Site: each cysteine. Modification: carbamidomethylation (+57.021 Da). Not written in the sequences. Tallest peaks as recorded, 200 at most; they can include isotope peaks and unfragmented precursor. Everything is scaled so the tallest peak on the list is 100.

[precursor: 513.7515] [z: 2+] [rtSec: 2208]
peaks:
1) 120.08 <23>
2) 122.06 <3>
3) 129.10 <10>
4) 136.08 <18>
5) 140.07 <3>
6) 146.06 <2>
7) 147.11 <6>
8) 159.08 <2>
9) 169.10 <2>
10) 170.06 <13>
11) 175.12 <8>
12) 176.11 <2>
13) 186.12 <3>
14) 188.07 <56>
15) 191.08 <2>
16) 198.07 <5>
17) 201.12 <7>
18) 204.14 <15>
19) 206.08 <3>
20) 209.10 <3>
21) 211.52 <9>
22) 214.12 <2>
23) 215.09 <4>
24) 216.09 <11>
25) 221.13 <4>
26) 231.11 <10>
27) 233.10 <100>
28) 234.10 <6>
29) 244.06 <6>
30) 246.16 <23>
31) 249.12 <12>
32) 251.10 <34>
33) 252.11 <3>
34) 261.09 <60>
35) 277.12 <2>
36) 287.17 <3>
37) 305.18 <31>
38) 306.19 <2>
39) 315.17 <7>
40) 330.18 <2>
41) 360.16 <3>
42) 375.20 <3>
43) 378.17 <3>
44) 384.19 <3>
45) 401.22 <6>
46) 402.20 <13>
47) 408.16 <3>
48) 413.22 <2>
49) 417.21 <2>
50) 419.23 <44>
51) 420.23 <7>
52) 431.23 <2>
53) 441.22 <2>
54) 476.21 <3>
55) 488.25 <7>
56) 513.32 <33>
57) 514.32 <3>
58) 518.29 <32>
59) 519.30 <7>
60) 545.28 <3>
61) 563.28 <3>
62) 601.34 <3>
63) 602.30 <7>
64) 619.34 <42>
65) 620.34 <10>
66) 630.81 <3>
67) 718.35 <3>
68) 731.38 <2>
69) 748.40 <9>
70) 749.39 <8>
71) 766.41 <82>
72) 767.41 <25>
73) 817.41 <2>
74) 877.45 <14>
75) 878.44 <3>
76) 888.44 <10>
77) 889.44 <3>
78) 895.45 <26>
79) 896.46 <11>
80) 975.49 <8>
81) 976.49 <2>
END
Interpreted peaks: 147.11 is y1 +K, 204.14 is y2 +G, 305.18 is y3 +T, 419.23 is y4 +N, 518.29 is y5 +V, 619.34 is y6 +T, 766.41 is y7 +F, 895.45 is y8 +E, 261.09 is b2 +ME, 408.16 is b3 +F, 129.10 is y1-H2O, 186.12 is y2-H2O, 287.17 is y3-H2O, 401.22 is y4-H2O, 402.20 is y4-NH3, 601.34 is y6-H2O, 748.40 is y7-H2O, 375.20 is y7-NH3^2, 877.45 is y8-H2O, 233.10 is a2, 159.08 is internal TG, 201.12 is internal TV, 214.12 is internal VN, 221.13 is internal FT-CO, 231.11 is internal FT-H2O, 249.12 is internal FT, 277.12 is internal EF, 315.17 is internal TVN, 360.16 is internal EFT-H2O, 378.17 is internal EFT, 120.08 is imm(F), 234.10 is a2 iso1, 306.19 is y3 iso1, 420.23 is y4 iso1, 519.30 is y5 iso1, 620.34 is y6 iso1, 749.39 is y7-H2O iso1, 767.41 is y7 iso1
Candidate sequences: {"MEFTVNTGK": "99%"}
Calculated mass: 1025.4852 Da
Bonds covered: 8 of 8
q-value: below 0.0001
Protein: DNA-directed RNA polymerase subunit alpha (rpoA, Q57CT2)
Protein positions: 143-151
Taxon: Brucella abortus
Observed mass: 1025.488 Da

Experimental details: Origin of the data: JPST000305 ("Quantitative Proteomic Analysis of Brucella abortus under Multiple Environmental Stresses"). The sample comes from Brucella abortus. Sample conditions: strain: 104-M; material: cells. Protease for the digest: trypsin. Acquired on Q Exactive.